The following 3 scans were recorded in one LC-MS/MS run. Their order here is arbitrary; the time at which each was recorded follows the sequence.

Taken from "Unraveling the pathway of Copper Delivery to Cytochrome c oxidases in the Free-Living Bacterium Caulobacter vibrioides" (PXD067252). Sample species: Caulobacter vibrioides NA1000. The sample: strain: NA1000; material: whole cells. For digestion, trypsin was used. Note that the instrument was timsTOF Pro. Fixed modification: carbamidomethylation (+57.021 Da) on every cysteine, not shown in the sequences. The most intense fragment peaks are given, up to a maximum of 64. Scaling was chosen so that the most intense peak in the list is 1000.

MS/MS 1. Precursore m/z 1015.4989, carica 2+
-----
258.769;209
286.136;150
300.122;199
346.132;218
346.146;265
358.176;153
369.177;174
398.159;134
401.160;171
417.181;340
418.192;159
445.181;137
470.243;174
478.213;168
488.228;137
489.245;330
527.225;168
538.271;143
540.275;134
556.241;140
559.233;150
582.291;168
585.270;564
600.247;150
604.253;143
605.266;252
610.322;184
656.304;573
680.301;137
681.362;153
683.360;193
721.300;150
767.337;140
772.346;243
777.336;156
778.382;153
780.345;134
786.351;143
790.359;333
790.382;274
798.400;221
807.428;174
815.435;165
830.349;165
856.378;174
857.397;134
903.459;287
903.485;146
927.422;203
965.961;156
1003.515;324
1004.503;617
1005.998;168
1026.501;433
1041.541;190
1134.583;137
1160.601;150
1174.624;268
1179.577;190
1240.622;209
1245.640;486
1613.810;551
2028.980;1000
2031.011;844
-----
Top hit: VMDAPAAEAAVTLSVN[+0.9840]GQER
Estimated confidence: fairly confident, 95%
Next best: -
Ion assignments: {"y4": 489.245, "y7": 790.359, "y8": 903.459, "y9": 1004.503, "y11": 1174.624, "y12": 1245.640, "y16": 1613.810, "y19(2+)": 965.961, "b3": 346.146, "b4": 417.181, "b6": 585.270, "b7": 656.304, "b9": 856.378, "b10": 927.422, "b11": 1026.501, "b13": 1240.622, "y7-H2O": 772.346, "y16-H2O(2+)": 798.400, "b8-H2O": 767.337, "int(PAAE)": 369.177}
Eluted at 37.1 min

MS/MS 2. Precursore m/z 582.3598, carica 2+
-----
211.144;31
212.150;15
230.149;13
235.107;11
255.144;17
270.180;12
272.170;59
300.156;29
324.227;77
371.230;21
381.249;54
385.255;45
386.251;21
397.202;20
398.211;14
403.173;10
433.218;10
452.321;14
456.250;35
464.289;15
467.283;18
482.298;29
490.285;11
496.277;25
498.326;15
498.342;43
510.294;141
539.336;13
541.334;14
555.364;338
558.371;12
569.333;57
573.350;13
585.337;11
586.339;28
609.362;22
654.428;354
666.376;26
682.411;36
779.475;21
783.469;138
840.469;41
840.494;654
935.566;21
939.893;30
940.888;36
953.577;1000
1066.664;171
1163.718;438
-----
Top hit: PILGEVGILPR
Estimated confidence: confident, 99%
Next best: -
Ion assignments: {"y2": 272.170, "y3": 385.255, "y4": 498.342, "y5": 555.364, "y6": 654.428, "y7": 783.469, "y8": 840.494, "y9": 953.577, "y10": 1066.664, "b2": 211.144, "b3": 324.227, "b4": 381.249, "b5": 510.294, "b6": 609.362, "b7": 666.376, "b8": 779.475, "y2-NH3": 255.144, "y9-H2O": 935.566, "a5": 482.298, "parent-H2O(2+)": 573.350, "parent": 1163.718, "int(VGI)": 270.180, "int(LGE)": 300.156}
Eluted at 40.5 min

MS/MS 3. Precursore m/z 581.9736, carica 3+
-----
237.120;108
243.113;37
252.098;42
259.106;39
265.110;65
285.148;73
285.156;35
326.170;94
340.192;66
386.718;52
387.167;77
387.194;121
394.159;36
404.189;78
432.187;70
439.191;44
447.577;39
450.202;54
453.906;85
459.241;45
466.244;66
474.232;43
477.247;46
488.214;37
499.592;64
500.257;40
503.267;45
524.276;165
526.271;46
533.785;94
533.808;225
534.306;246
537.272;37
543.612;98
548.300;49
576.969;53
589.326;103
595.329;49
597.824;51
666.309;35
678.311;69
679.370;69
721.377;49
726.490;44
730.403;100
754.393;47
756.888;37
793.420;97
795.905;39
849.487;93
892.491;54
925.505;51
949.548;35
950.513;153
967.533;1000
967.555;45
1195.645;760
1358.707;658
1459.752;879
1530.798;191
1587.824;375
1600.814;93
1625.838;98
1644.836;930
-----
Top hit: VGGATYQ[+0.9840]VPVEVRPDR
Estimated confidence: confident, 98%
Next best: -
Ion assignments: {"y3": 387.194, "y8": 967.533, "y9(2+)": 533.808, "y10": 1195.645, "y11": 1358.707, "y12": 1459.752, "y13": 1530.798, "y14": 1587.824, "y15": 1644.836, "b4": 285.156, "b7": 678.311, "y4-NH3": 526.271, "y6-NH3": 754.393, "y8-NH3": 950.513, "y10-H2O(2+)": 589.326, "y12-H2O(2+)": 721.377, "y13-H2O(2+)": 756.888, "int(Q[+0.9840]VP)": 326.170, "int(TYQ[+0.9840])": 394.159, "y9(2+) 13C": 534.306}
Eluted at 30.7 min